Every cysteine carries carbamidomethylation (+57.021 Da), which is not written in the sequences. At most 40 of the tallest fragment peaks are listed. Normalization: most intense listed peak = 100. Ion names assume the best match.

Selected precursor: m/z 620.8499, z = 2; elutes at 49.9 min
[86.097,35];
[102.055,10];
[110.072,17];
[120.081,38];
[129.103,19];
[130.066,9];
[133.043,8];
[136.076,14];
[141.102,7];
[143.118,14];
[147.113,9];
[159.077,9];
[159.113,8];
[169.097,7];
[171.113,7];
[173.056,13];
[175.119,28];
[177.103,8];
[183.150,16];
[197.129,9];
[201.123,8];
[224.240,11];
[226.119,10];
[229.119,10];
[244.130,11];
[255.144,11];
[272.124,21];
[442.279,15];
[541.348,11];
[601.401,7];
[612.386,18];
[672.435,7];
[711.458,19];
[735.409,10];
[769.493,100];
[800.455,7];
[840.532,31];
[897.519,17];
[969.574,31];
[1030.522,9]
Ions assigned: 175.119 (y1 +R) | 601.401 (y5) | 672.435 (y6 +A) | 769.493 (y7 +P) | 840.532 (y8 +A) | 969.574 (y9 +E) | 173.056 (b2 +DG) | 272.124 (b3 +V) | 244.130 (a3) | 141.102 (AP-CO internal) | 169.097 (AP internal) | 201.123 (VE-CO internal) | 229.119 (VE internal) | 86.097 (Imm-L/I) | 102.055 (Imm-E)
Match: DGVEAPALTLVR
Confidence in the match: high, 99%
Molecular formula: C54H93N15O18; Monoisotopic mass: 1239.6823 Da; Error: +2.4 ppm; Bonds covered: 7 of 11; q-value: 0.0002; Residues whose order the peaks leave open: D1-G2, L8-V11

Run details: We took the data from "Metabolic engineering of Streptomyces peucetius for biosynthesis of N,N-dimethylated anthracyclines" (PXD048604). The sample was prepared from Streptomyces peucetius subsp. caesius. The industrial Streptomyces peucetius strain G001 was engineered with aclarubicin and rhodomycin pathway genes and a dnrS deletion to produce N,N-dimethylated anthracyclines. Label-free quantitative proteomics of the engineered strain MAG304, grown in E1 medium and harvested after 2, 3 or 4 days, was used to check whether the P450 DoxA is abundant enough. Cleavage enzyme: trypsin. Note that the data were acquired on Q Exactive HF with HCD fragmentation.